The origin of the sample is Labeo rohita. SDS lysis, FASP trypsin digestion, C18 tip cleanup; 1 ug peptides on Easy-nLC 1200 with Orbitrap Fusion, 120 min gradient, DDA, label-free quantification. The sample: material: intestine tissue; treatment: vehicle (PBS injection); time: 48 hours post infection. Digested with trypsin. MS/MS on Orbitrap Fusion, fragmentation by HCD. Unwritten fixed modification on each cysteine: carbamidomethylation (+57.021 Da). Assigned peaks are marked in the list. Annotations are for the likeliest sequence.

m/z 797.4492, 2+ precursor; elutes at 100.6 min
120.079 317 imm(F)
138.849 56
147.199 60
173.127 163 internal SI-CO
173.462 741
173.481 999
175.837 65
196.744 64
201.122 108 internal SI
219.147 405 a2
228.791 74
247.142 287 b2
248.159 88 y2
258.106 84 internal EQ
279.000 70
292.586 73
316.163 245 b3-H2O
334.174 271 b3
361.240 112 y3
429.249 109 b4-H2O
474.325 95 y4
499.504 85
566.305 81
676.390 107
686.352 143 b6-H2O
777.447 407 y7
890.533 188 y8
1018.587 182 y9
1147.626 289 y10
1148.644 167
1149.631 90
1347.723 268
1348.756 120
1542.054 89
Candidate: VFSIEQITAMLLTK
Match confidence: confident, 99%
Chemical formula: C73H124N16O21S | Theoretical neutral mass: 1592.8848 Da | Explained intensity: 52% | Measured neutral mass: 1592.884 Da | Order not fixed by the main ion series: V1-F2, T8-M10, T13-K14